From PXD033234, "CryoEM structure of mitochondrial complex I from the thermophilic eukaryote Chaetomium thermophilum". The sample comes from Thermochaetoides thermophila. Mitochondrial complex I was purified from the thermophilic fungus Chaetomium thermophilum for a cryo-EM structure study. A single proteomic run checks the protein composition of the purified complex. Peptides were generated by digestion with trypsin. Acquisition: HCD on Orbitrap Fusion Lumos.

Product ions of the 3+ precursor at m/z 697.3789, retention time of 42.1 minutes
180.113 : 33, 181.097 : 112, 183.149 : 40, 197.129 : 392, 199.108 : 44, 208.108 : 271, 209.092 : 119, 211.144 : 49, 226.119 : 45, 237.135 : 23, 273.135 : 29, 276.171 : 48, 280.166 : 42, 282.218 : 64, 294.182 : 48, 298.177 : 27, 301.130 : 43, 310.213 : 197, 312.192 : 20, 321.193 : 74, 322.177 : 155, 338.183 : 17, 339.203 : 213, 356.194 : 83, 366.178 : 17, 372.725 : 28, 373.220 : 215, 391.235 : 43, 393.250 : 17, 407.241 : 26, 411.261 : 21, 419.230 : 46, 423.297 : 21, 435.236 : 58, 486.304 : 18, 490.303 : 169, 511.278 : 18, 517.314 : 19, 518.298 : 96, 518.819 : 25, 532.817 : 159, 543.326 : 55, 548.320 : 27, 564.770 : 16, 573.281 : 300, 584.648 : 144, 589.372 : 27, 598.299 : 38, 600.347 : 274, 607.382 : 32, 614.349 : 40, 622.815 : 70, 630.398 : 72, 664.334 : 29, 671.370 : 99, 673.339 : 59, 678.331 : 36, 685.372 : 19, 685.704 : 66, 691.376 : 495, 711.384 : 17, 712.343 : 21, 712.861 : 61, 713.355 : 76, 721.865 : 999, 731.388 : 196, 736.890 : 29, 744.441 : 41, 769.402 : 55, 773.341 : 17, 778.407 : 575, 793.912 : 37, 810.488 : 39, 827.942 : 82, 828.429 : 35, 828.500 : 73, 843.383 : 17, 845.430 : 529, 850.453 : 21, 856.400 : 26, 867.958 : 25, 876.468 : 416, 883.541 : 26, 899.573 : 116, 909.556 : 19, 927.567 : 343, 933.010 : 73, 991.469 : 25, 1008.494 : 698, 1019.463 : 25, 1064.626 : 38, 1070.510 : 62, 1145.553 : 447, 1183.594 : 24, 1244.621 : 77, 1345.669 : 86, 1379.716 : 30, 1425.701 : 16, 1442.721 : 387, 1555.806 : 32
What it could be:
1. QPIPVLPTVHYNMGGIPTR: 0.99
Molecular formula: C95H152N26O25S; Calculated monoisotopic mass: 2089.1143 Da; Precursor error: +0.3 ppm; Explained intensity: 89%; Cleavages seen: 15 of 18; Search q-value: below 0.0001; Protein: Succinate dehydrogenase [ubiquinone] flavoprotein subunit, mitochondrial (CTHT_0057970, G0SCP6); Measured neutral mass: 2089.115 Da
Identified fragments: 373.220 = y3, 486.304 = y4, 543.326 = y5, 600.347 = y6, 731.388 = y7, 845.430 = y8, 1008.494 = y9, 1145.553 = y10, 573.281 = y10++, 1244.621 = y11, 622.815 = y11++, 1345.669 = y12, 673.339 = y12++, 1442.721 = y13, 721.865 = y13++, 1555.806 = y14, 778.407 = y14++, 827.942 = y15++, 876.468 = y16++, 584.648 = y16+++, 933.010 = y17++, 226.119 = b2, 339.203 = b3, 356.194 = y3-NH3, 991.469 = y9-NH3, 564.770 = y10-NH3++, 664.334 = y12-H2O++, 1425.701 = y13-NH3, 712.861 = y13-H2O++, 713.355 = y13-NH3++, 769.402 = y14-H2O++, 867.958 = y16-NH3++, 208.108 = b2-H2O, 209.092 = b2-NH3, 321.193 = b3-H2O, 322.177 = b3-NH3, 419.230 = b4-NH3, 517.314 = b5-H2O, 518.298 = b5-NH3, 630.398 = b6-H2O, 828.500 = b8-H2O, 927.567 = b9-H2O, 1064.626 = b10-H2O, 532.817 = b10-H2O++, 614.349 = b11-H2O++, 671.370 = b12-H2O++, 736.890 = b13-H2O++, 793.912 = b15-H2O++, 850.453 = b16-H2O++, 691.376 = precursor-H2O+++, 181.097 = PT-H2O internal, 183.149 = PI-CO internal, 197.129 = PV internal, 199.108 = PT internal, 211.144 = PI internal, 237.135 = VH internal, 273.135 = HY-CO internal, 280.166 = PTV-H2O internal, 294.182 = LPT-H2O internal, 298.177 = PTV internal, 301.130 = HY internal, 310.213 = IPV internal, 312.192 = LPT internal, 338.183 = TVH internal, 411.261 = VLPT internal, 423.297 = IPVL internal, 435.236 = PTVH internal, 598.299 = PTVHY internal, 607.382 = PVLPTV internal, 712.343 = PTVHYN internal